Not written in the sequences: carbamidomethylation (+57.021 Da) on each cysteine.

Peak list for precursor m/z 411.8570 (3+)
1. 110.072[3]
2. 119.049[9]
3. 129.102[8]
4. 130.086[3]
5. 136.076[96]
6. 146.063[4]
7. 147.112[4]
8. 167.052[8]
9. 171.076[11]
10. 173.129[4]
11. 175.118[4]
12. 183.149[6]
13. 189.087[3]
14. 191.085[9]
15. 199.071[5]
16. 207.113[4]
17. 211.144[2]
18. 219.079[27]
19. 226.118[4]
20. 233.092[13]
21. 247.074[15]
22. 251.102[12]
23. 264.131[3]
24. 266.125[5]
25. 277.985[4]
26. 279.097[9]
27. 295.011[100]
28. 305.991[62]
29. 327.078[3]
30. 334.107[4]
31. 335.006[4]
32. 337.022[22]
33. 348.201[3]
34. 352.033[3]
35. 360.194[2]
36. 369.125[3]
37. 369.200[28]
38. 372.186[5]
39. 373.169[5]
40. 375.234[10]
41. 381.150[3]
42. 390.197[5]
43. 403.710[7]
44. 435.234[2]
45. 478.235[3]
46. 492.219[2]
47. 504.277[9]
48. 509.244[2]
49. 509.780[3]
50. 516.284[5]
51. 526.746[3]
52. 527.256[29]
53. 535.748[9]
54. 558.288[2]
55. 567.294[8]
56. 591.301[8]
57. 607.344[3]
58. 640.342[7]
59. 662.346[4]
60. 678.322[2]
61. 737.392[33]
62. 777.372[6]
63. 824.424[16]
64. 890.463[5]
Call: YDMSPIHQDK
Posterior probability: 0.99
Other possibilities: none in contention
PTMs: none; Error: -0.3 ppm; Intensity explained: 52%; Protein match: Coiled-coil domain-containing protein 110 (CCDC110, Q8TBZ0); Location: 281-290; Residues whose order the peaks leave open: Q8-D9
Interpreted peaks:
136.076 → Y immonium
737.392 → y6
527.256 → y4
369.200 → y6 2+
219.079 → internal MS
824.424 → y7
247.074 → internal DM
251.102 → a2
279.097 → b2
535.748 → y9 2+
191.085 → internal MS-CO
129.102 → y1-H2O
403.710 → y7-H2O 2+
640.342 → y5
183.149 → internal PI-CO
373.169 → y3-NH3
390.197 → y3
266.125 → internal HQ
372.186 → y3-H2O
334.107 → internal DMS
147.112 → y1
130.086 → y1-NH3
110.072 → H immonium
348.201 → internal PIH
478.235 → y8 2+
526.746 → y9-H2O 2+
381.150 → internal HQD
264.131 → y4 2+
435.234 → internal SPIH
211.144 → internal PI
509.244 → y4-H2O
360.194 → y6-H2O 2+

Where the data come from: Source organism: Homo sapiens. Peptides were produced with trypsin as the protease. Fragmented by HCD.